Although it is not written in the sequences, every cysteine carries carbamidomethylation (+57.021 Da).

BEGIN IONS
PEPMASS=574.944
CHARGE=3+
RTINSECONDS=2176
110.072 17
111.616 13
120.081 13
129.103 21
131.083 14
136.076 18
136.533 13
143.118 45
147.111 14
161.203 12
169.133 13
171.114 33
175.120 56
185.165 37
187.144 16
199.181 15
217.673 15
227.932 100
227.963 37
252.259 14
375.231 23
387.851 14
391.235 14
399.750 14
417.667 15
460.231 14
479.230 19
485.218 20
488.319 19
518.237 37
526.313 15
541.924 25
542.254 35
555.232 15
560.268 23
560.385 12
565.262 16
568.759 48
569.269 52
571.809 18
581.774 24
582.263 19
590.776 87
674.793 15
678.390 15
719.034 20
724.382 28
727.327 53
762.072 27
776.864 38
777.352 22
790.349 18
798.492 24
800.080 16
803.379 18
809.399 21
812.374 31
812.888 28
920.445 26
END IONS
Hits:
1. VAVSADPSCPNVIVTR plus a calcium ion in place of two protons (+37.947 Da), site not determined (confidence 0.90)
Protein: Rho GDP-dissociation inhibitor 1 (Arhgdia, G5BJ78)
Location: 59-74
Species: Heterocephalus glaber
Observed mass: 1721.810 Da
What each peak is:
| m/z | ion |
|---|---|
| 175.12 | y1 |
| 727.33 | y13++ |
| 569.27 | p-NH3+++ |
| 143.12 | a2 |
| 776.86 | y14++ |
| 542.25 | y15+++ isotope |
| 171.11 | b2 |
| 812.37 | y15++ |
| 541.92 | y15+++ |
| 798.49 | y7 |
| 375.23 | y3 |
| 485.22 | y13+++ |
| 488.32 | y4 |
| 571.81 | y10++ |
| 803.38 | y15-H2O++ |
| 674.79 | y12-H2O++ |
| 391.24 | y7-NH3++ |
| 399.75 | y7++ |

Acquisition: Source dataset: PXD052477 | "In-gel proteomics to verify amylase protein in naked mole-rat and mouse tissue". Organisms in this study: Mus musculus and Heterocephalus glaber. The study asks how naked mole-rat hearts handle glycogen under anoxia and whether amylase protein is present in naked mole-rat and mouse organs. Heart, liver and brain homogenates from both species were separated by SDS-PAGE, and bands in the expected amylase size ranges were excised and analysed by proteomics to verify amylase. Recorded for this sample: extract: in-gel tryptic digest. For digestion, trypsin was used. Acquired on Orbitrap Exploris 480 with HCD.